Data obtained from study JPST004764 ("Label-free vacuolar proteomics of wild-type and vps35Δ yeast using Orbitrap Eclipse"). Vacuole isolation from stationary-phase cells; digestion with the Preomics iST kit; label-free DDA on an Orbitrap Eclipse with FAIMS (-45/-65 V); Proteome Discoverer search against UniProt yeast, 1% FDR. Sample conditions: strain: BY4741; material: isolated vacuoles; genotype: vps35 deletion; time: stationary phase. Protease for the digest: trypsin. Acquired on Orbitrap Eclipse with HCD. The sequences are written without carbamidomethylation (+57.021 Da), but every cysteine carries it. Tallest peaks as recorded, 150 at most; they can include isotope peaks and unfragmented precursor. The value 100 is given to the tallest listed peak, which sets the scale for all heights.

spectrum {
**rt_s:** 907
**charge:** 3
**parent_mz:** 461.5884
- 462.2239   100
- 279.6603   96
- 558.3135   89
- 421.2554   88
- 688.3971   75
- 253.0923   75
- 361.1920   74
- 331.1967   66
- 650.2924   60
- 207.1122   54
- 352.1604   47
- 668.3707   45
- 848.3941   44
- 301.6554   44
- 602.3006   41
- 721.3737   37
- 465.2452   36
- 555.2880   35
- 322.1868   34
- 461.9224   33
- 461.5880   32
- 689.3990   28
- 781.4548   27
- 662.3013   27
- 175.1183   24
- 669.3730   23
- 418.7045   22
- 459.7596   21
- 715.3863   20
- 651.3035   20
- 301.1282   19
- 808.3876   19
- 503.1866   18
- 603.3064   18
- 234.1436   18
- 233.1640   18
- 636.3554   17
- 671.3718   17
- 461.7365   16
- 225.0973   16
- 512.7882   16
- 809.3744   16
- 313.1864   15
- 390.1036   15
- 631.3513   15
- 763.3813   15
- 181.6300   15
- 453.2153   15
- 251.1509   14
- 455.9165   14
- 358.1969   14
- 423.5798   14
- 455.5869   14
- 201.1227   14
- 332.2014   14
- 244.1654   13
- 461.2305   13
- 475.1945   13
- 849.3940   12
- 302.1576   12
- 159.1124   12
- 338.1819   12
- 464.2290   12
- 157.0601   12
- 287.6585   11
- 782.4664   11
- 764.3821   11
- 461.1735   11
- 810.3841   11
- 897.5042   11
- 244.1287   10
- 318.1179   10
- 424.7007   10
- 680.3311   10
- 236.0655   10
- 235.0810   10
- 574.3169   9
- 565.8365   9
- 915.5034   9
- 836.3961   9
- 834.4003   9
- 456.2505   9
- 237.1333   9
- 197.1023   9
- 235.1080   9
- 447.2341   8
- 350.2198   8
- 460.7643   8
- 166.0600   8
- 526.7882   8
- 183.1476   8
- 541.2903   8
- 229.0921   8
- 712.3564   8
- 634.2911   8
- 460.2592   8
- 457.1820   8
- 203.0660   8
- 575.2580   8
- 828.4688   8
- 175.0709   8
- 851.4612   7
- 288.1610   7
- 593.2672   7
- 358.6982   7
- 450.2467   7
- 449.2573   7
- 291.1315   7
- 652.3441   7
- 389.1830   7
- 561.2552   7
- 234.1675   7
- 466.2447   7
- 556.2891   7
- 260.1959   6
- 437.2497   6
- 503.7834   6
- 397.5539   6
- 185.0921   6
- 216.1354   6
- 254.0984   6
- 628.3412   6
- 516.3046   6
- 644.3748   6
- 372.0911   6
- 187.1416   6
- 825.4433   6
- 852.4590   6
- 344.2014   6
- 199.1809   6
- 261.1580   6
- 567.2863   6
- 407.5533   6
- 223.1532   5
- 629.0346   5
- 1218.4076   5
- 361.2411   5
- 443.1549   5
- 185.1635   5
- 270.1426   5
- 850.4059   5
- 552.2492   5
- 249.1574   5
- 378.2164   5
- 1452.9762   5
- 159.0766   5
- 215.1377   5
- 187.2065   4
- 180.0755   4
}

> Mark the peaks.
- 234.1436: y2 +SK
- 331.1967: y3 +P
- 555.2880: y5 +SH
- 668.3707: y6 +L
- 781.4548: y7 +L
- 459.7596: y8^2 +H
- 516.3046: y9^2 +I
- 565.8365: y10^2 +V
- 253.0923: b2 +DH
- 352.1604: b3 +V
- 465.2452: b4 +I
- 602.3006: b5 +H
- 301.6554: b5^2
- 715.3863: b6 +L
- 358.1969: b6^2
- 828.4688: b7 +L
- 915.5034: b8 +S
- 526.7882: b9^2 +H
- 216.1354: y2-H2O
- 313.1864: y3-H2O
- 450.2467: y4-H2O
- 235.0810: b2-H2O
- 447.2341: b4-H2O
- 225.0973: a2
- 437.2497: a4
- 455.5869: parent-H2O^3
- 455.9165: parent-NH3^3
- 461.5880: parent^3
- 338.1819: int. LSH
- 350.2198: int. HVI
- 254.0984: b2 M+1
- 302.1576: b5^2 M+1
- 332.2014: y3 M+1
- 358.6982: b6^2 M+1
- 456.2505: parent-NH3^3 M+1
- 460.2592: y8^2 M+1
- 460.7643: y8^2 M+2
- 461.9224: parent^3 M+1
- 466.2447: b4 M+1
- 556.2891: y5 M+1
- 603.3064: b5 M+1
- 669.3730: y6 M+1

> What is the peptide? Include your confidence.
DHVIHLLSHPSK
Probability correct: 0.99
Another precursor seems to contribute: SDYHVFR (2+, m/z 462.22): y1 175.1183, b2 203.0660, y2 322.1868, y3 421.2554, b4 503.1866, y4 558.3135, y5 721.3737